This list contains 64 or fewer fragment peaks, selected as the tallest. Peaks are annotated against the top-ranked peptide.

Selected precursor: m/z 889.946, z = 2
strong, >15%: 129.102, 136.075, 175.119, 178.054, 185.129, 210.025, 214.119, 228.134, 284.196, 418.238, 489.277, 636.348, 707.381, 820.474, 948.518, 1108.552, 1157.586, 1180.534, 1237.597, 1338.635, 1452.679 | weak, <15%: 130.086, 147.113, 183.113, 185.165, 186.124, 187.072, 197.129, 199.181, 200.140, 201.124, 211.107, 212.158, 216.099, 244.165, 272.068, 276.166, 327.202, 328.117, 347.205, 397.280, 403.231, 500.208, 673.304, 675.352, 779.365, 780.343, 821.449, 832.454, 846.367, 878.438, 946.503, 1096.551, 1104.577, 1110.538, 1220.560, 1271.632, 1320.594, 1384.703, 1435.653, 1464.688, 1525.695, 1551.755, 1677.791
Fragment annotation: 175.119 y1; 185.129 internal LA; 186.124 internal NV-CO; 200.140 a2; 211.107 b2-NH3; 214.119 internal NV; 216.099 internal NT; 228.134 b2; 276.166 y2; 327.202 b3; 347.205 y3; 403.231 internal LAFA; 418.238 y4; 489.277 y5; 636.348 y6; 707.381 y7; 820.474 y8; 948.518 y9; 1108.552 y10; 1220.560 y11-NH3; 1237.597 y11; 1338.635 y12; 1435.653 y13-NH3; 1452.679 y13; 1551.755 y14
Rank 1: INVNTEC(cam)QLAFAAATR [99%]
Modifications: carbamidomethylation on C7
Calculated monoisotopic mass: 1777.8781 Da
Bond coverage: 14 of 15
Neutral mass: 1777.877 Da

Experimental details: Protease used: trypsin. The instrument was Q Exactive HF.